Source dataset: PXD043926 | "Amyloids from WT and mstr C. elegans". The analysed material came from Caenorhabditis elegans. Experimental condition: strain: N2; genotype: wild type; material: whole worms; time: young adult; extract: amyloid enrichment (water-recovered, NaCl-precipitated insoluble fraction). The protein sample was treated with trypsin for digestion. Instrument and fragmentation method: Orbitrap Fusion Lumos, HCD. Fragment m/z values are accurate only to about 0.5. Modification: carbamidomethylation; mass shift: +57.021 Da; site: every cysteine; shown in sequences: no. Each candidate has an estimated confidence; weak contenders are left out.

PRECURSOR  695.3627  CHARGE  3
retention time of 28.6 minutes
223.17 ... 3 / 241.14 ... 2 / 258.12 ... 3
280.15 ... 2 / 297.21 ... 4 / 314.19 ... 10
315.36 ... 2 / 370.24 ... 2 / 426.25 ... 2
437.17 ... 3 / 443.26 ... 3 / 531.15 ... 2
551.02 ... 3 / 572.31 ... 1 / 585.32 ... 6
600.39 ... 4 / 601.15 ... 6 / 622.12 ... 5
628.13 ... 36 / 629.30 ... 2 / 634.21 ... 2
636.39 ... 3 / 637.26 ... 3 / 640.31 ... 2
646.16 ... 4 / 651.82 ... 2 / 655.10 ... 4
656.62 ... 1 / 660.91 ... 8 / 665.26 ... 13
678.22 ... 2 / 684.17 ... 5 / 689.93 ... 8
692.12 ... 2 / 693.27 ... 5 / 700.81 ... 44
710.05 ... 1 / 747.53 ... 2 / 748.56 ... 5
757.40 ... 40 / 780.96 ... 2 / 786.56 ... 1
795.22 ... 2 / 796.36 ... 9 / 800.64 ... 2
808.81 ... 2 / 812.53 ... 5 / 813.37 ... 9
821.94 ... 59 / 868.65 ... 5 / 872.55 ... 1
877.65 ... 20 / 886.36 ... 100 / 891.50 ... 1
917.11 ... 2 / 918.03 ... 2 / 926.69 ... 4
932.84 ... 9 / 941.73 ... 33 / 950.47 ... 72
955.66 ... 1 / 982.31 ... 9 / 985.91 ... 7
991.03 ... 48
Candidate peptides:
- NAQEELAEVVEGLRRENK | firm
Formula: C86H146N28O32
Theoretical neutral mass: 2083.0658 Da
Error: +0.2 ppm
Bond coverage: 8 of 17
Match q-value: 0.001
Observed mass: 2083.066 Da
Residues whose order the peaks leave open: N1-A2, V10-K18
Peak annotations: 551.02 (y9 2+), 600.39 (y10 2+), 665.26 (y11 2+), 700.81 (y12 2+), 757.40 (y13 2+), 821.94 (y14 2+), 886.36 (y15 2+), 950.47 (y16 2+), 314.19 (b3), 443.26 (b4), 297.21 (b3-NH3)